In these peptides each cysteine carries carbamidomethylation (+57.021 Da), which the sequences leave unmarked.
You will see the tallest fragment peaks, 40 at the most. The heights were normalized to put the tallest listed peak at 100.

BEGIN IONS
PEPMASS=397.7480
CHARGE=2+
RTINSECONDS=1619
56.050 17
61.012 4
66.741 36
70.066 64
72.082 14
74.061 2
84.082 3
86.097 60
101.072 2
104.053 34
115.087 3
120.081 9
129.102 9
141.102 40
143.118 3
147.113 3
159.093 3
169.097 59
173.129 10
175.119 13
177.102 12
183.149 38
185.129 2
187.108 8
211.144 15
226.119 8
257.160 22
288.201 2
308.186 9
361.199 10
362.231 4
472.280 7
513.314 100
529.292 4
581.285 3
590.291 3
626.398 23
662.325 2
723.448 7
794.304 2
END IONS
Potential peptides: {"APLPQLR": "95%"}
Mods: none
Monoisotopic mass: 793.4810 Da
Error: +0.5 ppm
Explained intensity: 68%
Bond coverage: 5 of 6
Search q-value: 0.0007
Protein: Tat pathway signal sequence domain protein (CCNA_03909, A0A0H3ID02)
Neutral mass: 793.481 Da
Marked peaks: 70.066 immonium P, 86.097 immonium L/I, 101.072 immonium Q, 141.102 a2, 169.097 b2, 175.119 y1, 183.149 int PL-28, 211.144 int PL, 226.119 int PQ, 257.160 y4^2, 288.201 y2, 362.231 y6^2, 513.314 y4, 626.398 y5, 723.448 y6

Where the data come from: The sample under study is from Caulobacter vibrioides. Sample conditions: strain: NA1000 derivative; material: cells; extract: anti-FLAG co-immunoprecipitation after formaldehyde crosslinking. Cleaved with trypsin. Fragmentation was carried out by HCD, with Q Exactive Plus as the instrument.